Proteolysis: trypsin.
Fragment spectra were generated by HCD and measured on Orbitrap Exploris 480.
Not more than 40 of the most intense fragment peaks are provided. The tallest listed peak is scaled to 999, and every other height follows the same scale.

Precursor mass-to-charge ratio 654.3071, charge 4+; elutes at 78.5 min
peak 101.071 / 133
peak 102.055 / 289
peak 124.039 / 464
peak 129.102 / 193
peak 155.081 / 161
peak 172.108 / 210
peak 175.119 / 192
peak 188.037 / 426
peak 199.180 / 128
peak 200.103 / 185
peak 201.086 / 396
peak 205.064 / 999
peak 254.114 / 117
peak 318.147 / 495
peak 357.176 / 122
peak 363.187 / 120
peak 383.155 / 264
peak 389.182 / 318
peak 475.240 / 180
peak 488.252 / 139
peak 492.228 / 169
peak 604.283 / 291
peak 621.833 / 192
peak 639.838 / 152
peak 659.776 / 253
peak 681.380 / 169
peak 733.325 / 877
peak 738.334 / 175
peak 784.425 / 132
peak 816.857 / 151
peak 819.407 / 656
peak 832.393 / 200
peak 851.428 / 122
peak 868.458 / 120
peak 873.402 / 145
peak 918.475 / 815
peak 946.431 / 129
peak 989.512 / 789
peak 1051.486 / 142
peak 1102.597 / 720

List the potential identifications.
QAAELGADIIKADPC[Carbamidomethyl]DNVEEYHR
Match probability: 0.99

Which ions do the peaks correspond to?
y_1 175.12, y_3 475.24, y_4 604.28, y_5 733.33, y_6 832.39, y_7 946.43, y_10 2+ 659.78, y_13 2+ 816.86, y_14 2+ 873.40, y_18 2+ 1051.49, b_2 200.10, b_3-NH3 254.11, b_4-NH3 383.16, b_8-H2O 738.33, b_9-H2O 851.43, b_13-H2O 2+ 639.84, a_1 101.07, a_2 172.11, int LGAD 357.18, imm(E) 102.06
Likely also present: GM[Oxidation]LAVDLVESEK (2+, m/z 653.83): b_2 205.06, b_3 318.15, y_3 363.19, b_4 389.18, b_5 488.25, y_4 492.23, y_7 819.41, y_8 918.48, y_9 989.51, y_10 1102.60